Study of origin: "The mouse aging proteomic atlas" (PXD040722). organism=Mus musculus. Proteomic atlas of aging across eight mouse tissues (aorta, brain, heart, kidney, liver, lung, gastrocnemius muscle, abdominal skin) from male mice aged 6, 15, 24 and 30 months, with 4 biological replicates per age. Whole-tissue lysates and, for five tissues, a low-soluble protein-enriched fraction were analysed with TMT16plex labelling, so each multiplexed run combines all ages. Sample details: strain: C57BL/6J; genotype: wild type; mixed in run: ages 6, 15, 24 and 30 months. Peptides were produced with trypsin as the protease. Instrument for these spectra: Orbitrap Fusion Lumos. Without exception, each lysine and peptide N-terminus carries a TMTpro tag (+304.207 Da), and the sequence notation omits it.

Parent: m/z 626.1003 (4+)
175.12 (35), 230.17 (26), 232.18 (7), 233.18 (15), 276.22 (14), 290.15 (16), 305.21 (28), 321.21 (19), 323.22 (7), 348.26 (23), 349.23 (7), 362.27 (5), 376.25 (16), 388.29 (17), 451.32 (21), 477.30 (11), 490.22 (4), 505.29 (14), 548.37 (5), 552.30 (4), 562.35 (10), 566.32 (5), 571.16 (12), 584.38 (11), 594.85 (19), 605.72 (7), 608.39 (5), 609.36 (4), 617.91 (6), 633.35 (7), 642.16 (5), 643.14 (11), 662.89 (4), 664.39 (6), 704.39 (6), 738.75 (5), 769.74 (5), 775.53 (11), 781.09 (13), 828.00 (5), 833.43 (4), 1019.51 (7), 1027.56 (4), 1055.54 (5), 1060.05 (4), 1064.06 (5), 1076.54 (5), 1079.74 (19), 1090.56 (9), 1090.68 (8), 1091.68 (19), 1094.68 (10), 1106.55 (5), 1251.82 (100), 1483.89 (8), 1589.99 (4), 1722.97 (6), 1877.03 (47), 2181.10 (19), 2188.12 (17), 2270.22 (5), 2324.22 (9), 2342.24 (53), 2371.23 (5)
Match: AEQAEADKKQAEDR
Reliability: 99%
Mods: only the fixed ones
Formula: C87[13C]21H180N24[15N]6O36
Explained intensity: 20%
Bond coverage: 8 of 13
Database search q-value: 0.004
From protein: Tropomyosin beta chain (Tpm2, P58774)
Protein positions: 22-35
Taxon: Mus musculus
Precursor neutral mass: 2500.372 Da
Labelled peaks:
ion	m/z
y1+ +R	175.12
y2+ +D	290.15
y4+ +AE	490.22
b1+ +A	376.25
b2+ +E	505.29
b3+ +Q	633.35
b4+ +A	704.39
b5+ +E	833.43
a1+	348.26
a2+	477.30
cleaved tag	305.21